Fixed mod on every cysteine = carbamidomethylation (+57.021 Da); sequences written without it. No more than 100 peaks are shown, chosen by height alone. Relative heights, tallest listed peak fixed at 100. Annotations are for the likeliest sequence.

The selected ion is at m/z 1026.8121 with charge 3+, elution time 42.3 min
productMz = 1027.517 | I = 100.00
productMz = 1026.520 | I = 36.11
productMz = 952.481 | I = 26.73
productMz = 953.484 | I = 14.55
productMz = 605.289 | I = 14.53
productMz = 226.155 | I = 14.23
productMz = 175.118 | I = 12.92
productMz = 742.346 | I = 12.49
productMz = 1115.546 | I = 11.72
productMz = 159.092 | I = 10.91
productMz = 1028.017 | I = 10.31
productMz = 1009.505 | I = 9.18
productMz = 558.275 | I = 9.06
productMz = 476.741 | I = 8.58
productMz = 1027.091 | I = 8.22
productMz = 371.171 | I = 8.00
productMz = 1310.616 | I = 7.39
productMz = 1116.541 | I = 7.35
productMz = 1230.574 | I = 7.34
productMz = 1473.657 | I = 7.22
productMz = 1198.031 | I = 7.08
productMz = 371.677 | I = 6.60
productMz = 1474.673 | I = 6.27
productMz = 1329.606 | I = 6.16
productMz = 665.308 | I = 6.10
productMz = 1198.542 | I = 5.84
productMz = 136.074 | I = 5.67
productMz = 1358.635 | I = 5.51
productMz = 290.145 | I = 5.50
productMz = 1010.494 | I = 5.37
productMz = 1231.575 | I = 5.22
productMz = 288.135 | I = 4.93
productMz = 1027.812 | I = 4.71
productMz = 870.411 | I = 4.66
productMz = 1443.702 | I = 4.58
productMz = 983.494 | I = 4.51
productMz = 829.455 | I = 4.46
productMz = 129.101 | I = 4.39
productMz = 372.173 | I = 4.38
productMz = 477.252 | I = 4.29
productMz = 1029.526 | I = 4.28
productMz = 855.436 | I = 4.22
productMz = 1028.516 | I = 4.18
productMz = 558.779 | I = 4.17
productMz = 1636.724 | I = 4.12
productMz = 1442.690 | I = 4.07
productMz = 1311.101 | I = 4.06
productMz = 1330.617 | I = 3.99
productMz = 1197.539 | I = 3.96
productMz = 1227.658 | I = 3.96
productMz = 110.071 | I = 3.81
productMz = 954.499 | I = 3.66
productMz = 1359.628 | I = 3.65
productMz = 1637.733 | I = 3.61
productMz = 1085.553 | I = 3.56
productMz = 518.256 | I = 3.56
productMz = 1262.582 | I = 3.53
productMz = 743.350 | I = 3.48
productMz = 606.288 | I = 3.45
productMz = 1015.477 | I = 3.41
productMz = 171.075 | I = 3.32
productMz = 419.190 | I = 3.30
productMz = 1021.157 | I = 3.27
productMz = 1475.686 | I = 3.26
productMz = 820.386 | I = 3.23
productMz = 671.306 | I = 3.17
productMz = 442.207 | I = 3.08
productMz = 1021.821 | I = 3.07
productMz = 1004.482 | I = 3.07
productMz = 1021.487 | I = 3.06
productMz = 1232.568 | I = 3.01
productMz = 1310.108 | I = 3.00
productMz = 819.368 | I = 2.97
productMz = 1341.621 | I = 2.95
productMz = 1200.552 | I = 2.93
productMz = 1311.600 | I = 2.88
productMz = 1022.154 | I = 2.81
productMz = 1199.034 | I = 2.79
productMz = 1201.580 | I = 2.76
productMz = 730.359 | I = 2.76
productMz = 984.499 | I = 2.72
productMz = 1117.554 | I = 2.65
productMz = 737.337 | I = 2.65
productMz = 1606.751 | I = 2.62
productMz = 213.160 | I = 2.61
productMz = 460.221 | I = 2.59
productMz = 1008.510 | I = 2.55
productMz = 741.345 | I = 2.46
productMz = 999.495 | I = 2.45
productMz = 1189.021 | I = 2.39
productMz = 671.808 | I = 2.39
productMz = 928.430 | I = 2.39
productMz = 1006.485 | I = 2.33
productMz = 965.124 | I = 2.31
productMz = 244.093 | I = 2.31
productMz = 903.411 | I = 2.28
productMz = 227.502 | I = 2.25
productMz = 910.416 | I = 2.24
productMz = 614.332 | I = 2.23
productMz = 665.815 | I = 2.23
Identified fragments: y1 +R (175.118), y2 +D (290.145), y3 +E (419.190), y4 +V (518.256), y5 +S (605.289), y6 +H (742.346), y7 +I (855.436), y8 +P (952.481), y8(2+) (476.741), y9 +Y (1115.546), y9(2+) (558.275), y10 +D (1230.574), y11 +Q (1358.635), y12 +D (1473.657), y12(2+) (737.337), y13 +Y (1636.724), y20(2+) (1197.539), y22(2+) +PK (1310.108), b2 +WT (288.135), b4 +TA (460.221), b10 (1085.553), b11 +D (1200.552), b12 +E (1329.606), b12(2+) (665.308), b13 +L (1442.690), y11-NH3 (1341.621), y11-NH3(2+) (671.306), y20-NH3(2+) (1189.021), b3-H2O (371.171), b4-H2O (442.207), int(PK) (226.155), int(DQ) (244.093), imm H (110.071), imm Y (136.074), imm W (159.092), b3-H2O 13C (372.173), y9(2+) 13C (558.779), y5 13C (606.288), b12(2+) 13C (665.815), y11-NH3(2+) 13C (671.808), y6 13C (743.350), y8 13C (953.484), y9 13C (1116.541), y20(2+) 13C (1198.031), y20(2+) 13C2 (1198.542), y20(2+) 13C3 (1199.034), y10 13C (1231.575), y10 13C2 (1232.568), y22(2+) 13C (1310.616), b12 13C (1330.617), y11 13C (1359.628), b13 13C (1443.702), y12 13C (1474.673), y12 13C2 (1475.686), y13 13C (1637.733)
Assignment: WTTAPKPTMADELYDQDYPIHSVEDR
Conf.: 0.99
PTMs: none | Formula: C136H200N34O46S | Calculated mass: 3077.4077 Da | Mass error: +2.2 ppm | Intensity explained: 53% | Bond coverage: 19 of 25 | Precursor neutral mass: 3077.414 Da | Residues whose order the peaks leave open: W1-T2, T3-A4, P5-K6, P7-A10

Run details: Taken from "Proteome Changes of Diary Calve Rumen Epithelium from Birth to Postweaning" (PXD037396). In terms of species, the sample is from Bos taurus. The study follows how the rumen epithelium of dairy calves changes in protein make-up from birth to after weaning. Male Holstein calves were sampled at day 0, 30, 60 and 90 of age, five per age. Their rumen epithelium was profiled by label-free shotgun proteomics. Recorded for this sample: strain: Holstein; material: rumen epithelium. The proteins underwent trypsin digestion. Which instrument and fragmentation? Q Exactive HF and HCD.